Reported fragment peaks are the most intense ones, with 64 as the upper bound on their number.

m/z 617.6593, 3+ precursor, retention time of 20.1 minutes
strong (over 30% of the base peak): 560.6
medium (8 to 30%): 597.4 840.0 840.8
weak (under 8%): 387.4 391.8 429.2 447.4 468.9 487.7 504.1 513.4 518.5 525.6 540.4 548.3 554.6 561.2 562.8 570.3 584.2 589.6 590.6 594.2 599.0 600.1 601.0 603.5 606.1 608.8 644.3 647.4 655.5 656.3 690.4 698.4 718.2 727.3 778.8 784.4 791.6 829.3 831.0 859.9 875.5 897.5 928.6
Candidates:
1) ATPE[+57.0215]EKLKLEDFFAR [40%]
2) ATPEEK[+57.0215]LKLEDFFAR [15%]
3) ATPEE[+57.0215]KLKLEDFFAR [10%]
The peaks do not settle the modification site.
Explained peaks (best match):
- y4, 540.4
- y13+++, 560.6
- y11++, 698.4
- y6, 784.4
- y13++, 840.0
- y7, 897.5

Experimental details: The sample was obtained from Homo sapiens. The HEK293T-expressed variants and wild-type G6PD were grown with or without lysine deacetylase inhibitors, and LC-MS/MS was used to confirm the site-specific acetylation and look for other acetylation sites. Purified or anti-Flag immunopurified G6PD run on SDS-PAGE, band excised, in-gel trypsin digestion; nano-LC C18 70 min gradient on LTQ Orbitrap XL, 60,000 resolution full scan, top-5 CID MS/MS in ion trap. Conditions of this sample: strain: HEK293T; material: Flag-immunopurified G6PD from cells; genotype: G6PD site-specific acetyl-lysine K408; extract: in-gel trypsin digest of G6PD band. Digestion: trypsin. The spectra were recorded with CID fragmentation. The fragment scans are low resolution (about ±0.5 m/z).